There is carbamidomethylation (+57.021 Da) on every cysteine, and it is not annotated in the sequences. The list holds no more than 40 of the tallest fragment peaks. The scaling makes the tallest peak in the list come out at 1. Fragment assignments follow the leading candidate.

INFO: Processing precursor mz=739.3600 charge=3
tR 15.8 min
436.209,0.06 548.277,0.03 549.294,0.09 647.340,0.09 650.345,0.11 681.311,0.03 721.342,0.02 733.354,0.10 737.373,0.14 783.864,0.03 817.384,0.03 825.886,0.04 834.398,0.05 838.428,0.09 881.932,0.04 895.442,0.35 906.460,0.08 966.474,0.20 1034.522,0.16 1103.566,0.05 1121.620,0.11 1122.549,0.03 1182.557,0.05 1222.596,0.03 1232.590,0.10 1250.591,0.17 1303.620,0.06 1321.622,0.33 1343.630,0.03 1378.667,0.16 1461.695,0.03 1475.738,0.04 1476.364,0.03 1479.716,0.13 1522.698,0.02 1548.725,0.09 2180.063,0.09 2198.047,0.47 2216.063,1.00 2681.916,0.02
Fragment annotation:
436.209	y4
549.294	y5 +L
650.345	y6 +T
737.373	y7 +S
838.428	y8 +T
895.442	y9 +G
966.474	y10 +A
1182.557	y12 +SE
548.277	b5
647.340	b6 +V
906.460	b9 +STA
1034.522	b10 +Q
1250.591	b12 +SE
1321.622	b13 +A
1378.667	b14 +G
1479.716	b15 +T
783.864	b16++ +S
834.398	b17++ +T
1103.566	b11-H2O
1232.590	b12-H2O
1303.620	b13-H2O
681.311	b14-NH3++
1461.695	b15-H2O
1548.725	b16-H2O
825.886	b17-NH3++
881.932	b18-H2O++
1222.596	a12
733.354	precursor-H2O+++
2216.063	precursor
Peptide candidates: {"PALEHVSTAQSEAGTSTLSSSR": 0.99}
Mods: none; Precursor mass error: -6.1 ppm; Share of listed intensity explained: 81%; Taxon: Periconia digitata; Observed mass: 2215.058 Da; Residues whose order the peaks leave open: P1-H5, S7-A9, S11-E12, S19-R22

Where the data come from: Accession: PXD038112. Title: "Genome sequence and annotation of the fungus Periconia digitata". The sample is from Periconia digitata. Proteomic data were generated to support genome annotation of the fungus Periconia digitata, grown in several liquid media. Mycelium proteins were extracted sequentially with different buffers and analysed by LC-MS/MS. Recorded for this sample: strain: Y3 (CNCM I-4278); material: mycelium. Enzymatic digestion was performed using trypsin. Instrument | timsTOF Pro.